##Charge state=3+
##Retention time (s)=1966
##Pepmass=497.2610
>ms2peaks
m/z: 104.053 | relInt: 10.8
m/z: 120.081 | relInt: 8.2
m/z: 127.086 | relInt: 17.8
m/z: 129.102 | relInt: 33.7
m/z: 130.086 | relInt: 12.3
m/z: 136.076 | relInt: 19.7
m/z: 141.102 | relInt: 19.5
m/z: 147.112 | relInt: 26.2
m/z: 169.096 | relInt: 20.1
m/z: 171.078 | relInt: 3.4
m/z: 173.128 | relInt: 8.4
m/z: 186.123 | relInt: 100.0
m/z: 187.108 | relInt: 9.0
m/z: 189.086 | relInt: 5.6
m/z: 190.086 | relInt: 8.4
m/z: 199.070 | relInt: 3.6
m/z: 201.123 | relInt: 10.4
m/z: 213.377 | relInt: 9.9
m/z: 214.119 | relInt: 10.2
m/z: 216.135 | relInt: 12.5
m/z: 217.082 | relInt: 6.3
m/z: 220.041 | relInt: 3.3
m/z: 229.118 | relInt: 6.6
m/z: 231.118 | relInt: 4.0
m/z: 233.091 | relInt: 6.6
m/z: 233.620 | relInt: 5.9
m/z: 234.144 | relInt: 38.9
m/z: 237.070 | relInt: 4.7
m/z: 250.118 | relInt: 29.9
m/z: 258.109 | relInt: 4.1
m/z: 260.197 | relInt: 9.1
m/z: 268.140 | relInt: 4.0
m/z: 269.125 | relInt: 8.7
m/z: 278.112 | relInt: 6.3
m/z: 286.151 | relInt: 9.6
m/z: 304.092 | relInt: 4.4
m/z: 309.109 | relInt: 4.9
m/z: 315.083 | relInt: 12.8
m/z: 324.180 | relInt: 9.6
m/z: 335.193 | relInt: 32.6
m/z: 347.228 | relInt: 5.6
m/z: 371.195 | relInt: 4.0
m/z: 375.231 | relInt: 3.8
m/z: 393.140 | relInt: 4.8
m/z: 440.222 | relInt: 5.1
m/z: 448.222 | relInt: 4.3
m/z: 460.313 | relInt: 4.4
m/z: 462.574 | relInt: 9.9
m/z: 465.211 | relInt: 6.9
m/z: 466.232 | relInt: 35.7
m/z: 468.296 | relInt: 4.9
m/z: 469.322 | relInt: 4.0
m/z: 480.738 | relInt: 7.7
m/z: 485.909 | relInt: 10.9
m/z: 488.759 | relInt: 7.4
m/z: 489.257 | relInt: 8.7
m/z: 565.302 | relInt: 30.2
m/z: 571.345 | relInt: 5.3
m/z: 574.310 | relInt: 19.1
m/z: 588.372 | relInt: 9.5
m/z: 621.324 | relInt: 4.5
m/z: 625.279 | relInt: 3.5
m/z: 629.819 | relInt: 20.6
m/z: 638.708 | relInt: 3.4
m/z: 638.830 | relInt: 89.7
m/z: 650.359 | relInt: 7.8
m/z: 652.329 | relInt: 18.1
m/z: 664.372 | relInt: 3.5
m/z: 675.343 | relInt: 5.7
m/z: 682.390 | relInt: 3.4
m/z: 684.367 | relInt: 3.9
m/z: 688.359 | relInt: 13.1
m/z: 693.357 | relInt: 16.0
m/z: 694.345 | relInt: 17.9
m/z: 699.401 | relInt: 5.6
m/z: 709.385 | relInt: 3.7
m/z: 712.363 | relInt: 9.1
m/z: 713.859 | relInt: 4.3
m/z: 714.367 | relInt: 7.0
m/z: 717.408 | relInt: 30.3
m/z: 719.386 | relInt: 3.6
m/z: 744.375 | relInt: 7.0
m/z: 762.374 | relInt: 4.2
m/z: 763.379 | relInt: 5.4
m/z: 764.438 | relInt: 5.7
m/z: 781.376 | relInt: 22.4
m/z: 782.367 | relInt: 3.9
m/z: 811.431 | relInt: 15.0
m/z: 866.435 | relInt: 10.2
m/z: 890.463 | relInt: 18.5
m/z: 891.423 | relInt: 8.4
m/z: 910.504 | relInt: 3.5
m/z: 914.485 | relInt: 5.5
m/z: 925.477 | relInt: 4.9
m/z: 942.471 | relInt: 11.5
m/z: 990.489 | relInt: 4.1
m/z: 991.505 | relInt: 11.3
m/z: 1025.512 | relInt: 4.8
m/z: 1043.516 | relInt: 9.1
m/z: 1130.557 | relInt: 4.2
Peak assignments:
| m/z | ion |
|---|---|
| 147.112 | y1 |
| 234.144 | y2 |
| 335.193 | y3 |
| 466.232 | y4 |
| 233.620 | y4++ |
| 565.302 | y5 |
| 694.345 | y6 |
| 781.376 | y7 |
| 991.505 | y9 |
| 574.310 | y10++ |
| 638.830 | y11++ |
| 688.359 | y12++ |
| 214.119 | b2 |
| 925.477 | b8 |
| 129.102 | y1-H2O |
| 130.086 | y1-NH3 |
| 216.135 | y2-H2O |
| 448.222 | y4-H2O |
| 629.819 | y11-H2O++ |
| 186.123 | a2 |
| 173.128 | internal IS-CO |
| 189.086 | internal TS |
| 199.070 | internal SE-H2O |
| 201.123 | internal IS |
| 217.082 | internal SE |
| 229.118 | internal VE |
| 268.140 | internal ER-H2O |
| 286.151 | internal ER |
| 104.053 | M immonium |
Candidate: NVERPISEVMTSK
ID confidence: 99%
Error: +0.4 ppm
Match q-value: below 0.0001
Order not shown by the fragments: P5-I6
Likely co-fragmented peptide: NYEQIISK [z=2] - b2 278.112, y3 347.228, y4 460.313, y5 588.372, y6 717.408

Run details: The biological material was derived from Maribacter sp. MAR_2009_72. Conditions of this sample: strain: MAR_2009_72 (DSM 29384); material: cells; medium: HaHa_100V with 0.3 g/L casamino acids; treatment: galactose; dose: 2 g/L; time: harvest at OD600 0.25. The protease used was trypsin. Data were collected with HCD fragmentation on Q Exactive HF.